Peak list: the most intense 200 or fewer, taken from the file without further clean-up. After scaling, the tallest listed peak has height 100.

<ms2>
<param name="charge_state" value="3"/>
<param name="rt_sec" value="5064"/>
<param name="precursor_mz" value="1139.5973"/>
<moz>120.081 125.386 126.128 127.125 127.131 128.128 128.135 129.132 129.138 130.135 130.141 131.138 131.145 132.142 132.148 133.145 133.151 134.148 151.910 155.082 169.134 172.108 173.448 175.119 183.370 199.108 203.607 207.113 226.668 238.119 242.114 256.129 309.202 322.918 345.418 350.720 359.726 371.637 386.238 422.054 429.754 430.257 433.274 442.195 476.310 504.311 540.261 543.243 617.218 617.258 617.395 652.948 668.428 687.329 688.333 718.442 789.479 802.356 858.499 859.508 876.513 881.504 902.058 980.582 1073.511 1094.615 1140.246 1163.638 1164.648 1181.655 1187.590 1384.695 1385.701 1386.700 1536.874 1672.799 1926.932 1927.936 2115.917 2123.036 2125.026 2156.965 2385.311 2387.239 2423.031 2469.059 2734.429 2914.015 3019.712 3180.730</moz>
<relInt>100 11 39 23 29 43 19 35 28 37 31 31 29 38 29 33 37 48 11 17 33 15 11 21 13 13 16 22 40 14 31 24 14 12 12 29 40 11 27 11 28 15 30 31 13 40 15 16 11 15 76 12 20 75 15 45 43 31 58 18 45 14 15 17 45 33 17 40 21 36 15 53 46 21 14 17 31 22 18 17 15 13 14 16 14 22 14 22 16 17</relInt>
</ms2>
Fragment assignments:
mz,ion
175.119,y1
540.261,y4
687.329,y5
802.356,y6
1073.511,y9
1384.695,y12
1926.932,y18
2123.036,y20
433.274,b1
504.311,b2
617.395,b3
718.442,b4
789.479,b5
876.513,b6
1094.615,b8
1181.655,b9
858.499,b6-H2O
1163.638,b9-H2O
155.082,internal-PG
199.108,internal-TP
238.119,internal-PGT-H2O
256.129,internal-PGT
442.195,internal-PGTGE
543.243,internal-PGTGET
120.081,immonium F
126.128,reporter
127.125,reporter
127.131,reporter
128.128,reporter
128.135,reporter
129.132,reporter
129.138,reporter
130.135,reporter
130.141,reporter
131.138,reporter
131.145,reporter
132.142,reporter
132.148,reporter
133.145,reporter
133.151,reporter
134.148,reporter
688.333,y5 13C
859.508,b6-H2O 13C
1164.648,b9-H2O 13C
1385.701,y12 13C
1386.700,y12 13C2
1927.936,y18 13C
Candidate: (+304.21)-QALTASFASLPVPGTGETPTLGTLDFYMAR
Confidence: 0.99
Modifications: a TMTpro tag on the N-terminus
Molecular formula: C148[13C]7H243N35[15N]2O47S
Intensity explained: 68%
Backbone bonds with an ion: 16 of 29
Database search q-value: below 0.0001
From protein: SWI/SNF-related matrix-associated actin-dependent regulator of chromatin subfamily E member 1-related (HMG20B, Q9P0W2)
Position in protein: 257-286
Taxon: Homo sapiens

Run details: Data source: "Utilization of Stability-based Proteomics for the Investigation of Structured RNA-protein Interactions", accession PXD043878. The sample was taken from Homo sapiens. Conditions of this sample: strain: LNCaP; material: nuclear lysate. Peptides were generated by digestion with trypsin. The peptide ions were fragmented by HCD; the mass spectrometer was Orbitrap Exploris 480.